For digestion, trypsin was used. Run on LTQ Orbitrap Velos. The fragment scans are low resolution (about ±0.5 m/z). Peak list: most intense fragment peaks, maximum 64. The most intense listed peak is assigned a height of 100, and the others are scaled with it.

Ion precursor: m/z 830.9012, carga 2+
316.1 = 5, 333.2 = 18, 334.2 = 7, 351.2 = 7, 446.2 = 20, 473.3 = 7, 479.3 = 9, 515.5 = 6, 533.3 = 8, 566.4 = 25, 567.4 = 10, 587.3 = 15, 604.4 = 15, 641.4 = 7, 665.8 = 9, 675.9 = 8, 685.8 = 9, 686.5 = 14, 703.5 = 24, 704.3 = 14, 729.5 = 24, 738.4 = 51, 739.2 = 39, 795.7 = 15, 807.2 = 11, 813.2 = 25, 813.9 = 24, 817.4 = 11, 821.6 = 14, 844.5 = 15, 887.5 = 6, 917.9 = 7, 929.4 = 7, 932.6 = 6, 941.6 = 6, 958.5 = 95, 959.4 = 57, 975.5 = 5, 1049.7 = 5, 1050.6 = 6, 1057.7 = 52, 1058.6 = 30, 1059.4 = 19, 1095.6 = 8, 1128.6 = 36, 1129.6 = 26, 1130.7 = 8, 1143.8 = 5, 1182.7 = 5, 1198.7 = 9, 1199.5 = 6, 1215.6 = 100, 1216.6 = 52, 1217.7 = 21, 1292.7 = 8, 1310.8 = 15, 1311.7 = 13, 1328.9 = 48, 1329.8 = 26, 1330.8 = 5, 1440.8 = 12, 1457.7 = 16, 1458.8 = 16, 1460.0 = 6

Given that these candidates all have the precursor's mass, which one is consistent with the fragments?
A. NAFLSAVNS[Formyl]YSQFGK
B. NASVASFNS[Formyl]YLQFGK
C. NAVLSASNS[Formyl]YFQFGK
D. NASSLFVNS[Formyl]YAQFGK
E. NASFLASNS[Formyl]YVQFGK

A

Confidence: 85%
Could also be: NAFLSAVNSYS[Formyl]QFGK (5%)
Annotation for the first candidate:
351.2 → y3
479.3 → y4
566.4 → y5
729.5 → y6
844.5 → y7
958.5 → y8
1057.7 → y9
1128.6 → y10
1215.6 → y11
1328.9 → y12
738.4 → y13 2+
333.2 → b3
446.2 → b4
533.3 → b5
604.4 → b6
703.5 → b7
817.4 → b8
932.6 → b9
1095.6 → b10
1182.7 → b11
1310.8 → b12
1457.7 → b13
941.6 → y8-NH3
1198.7 → y11-NH3
1458.8 → y13-NH3
316.1 → b3-NH3
515.5 → b5-H2O
587.3 → b6-NH3
686.5 → b7-NH3
1292.7 → b12-H2O
1440.8 → b13-NH3
567.4 → y5 M+1
704.3 → b7 M+1
959.4 → y8 M+1
1058.6 → y9 M+1
1129.6 → y10 M+1
1199.5 → y11-NH3 M+1
1216.6 → y11 M+1
1329.8 → y12 M+1
1460.0 → y13-NH3 M+1